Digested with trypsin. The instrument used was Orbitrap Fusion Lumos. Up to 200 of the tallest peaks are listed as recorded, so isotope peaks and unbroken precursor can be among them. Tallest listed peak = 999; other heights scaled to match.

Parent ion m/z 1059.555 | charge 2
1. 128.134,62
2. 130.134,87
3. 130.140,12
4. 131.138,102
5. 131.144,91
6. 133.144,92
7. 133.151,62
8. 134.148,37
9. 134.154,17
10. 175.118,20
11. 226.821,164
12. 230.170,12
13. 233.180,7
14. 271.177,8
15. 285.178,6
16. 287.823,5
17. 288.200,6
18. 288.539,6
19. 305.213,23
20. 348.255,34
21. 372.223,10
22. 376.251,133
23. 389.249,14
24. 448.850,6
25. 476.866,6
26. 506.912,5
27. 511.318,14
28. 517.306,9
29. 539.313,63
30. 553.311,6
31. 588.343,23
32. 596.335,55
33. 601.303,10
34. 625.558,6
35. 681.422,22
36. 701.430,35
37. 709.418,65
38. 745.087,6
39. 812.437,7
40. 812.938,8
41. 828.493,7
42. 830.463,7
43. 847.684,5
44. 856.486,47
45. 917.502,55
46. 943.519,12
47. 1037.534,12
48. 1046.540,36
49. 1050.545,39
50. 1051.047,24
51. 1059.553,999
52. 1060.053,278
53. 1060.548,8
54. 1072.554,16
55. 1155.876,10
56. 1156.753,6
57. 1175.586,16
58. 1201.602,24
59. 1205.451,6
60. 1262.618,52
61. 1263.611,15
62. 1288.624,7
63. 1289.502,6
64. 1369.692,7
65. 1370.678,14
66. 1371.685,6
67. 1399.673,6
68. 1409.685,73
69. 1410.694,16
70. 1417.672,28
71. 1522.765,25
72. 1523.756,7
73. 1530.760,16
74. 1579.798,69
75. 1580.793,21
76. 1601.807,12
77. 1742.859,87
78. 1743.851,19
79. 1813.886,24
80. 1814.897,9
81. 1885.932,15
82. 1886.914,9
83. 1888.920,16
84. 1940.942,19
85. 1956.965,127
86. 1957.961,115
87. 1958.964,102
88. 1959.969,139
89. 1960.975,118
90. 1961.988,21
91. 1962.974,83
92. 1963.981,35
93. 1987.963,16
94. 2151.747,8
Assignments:
mz,ion
175.118,y1+ +R
288.200,y2+ +L
389.249,y3+ +T
517.306,y4+ +Q
588.343,y5+ +A
701.430,y6+ +L
830.463,y7+ +E
917.502,y8+ +S
1046.540,y9+ +E
1175.586,y10+ +E
1262.618,y11+ +S
1409.685,y12+ +F
1522.765,y13+ +L
1579.798,y14+ +G
1742.859,y15+ +Y
376.251,b1+ +(+304.21)-A
539.313,b2+ +Y
596.335,b3+ +G
709.418,b4+ +L
856.486,b5+ +F
943.519,b6+ +S
1072.554,b7+ +E
1201.602,b8+ +E
1288.624,b9+ +S
1417.672,b10+ +E
1530.760,b11+ +L
1601.807,b12+ +A
271.177,y2-NH3+
372.223,y3-NH3+
1399.673,b10-H2O+
1813.886,b14-NH3+
348.255,a1+
511.318,a2+
681.422,a4+
828.493,a5+
1050.545,precursor-H2O++
1059.553,precursor++
305.213,intact tag
128.134,tag reporter
130.134,tag reporter
130.140,tag reporter
131.138,tag reporter
131.144,tag reporter
133.144,tag reporter
133.151,tag reporter
134.148,tag reporter
134.154,tag reporter
1051.047,precursor-H2O++ isotope
1060.053,precursor++ isotope
1060.548,precursor++ 2nd isotope
1263.611,y11+ isotope
1410.694,y12+ isotope
1523.756,y13+ isotope
1580.793,y14+ isotope
1743.851,y15+ isotope
1814.897,b14-NH3+ isotope
Possible identities:
- (+304.21)-AYGLFSEESELAQTLR 99%
Formula: C88[13C]7H149N21[15N]2O31
Intensity explained: 73%
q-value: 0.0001
Observed mass: 2117.095 Da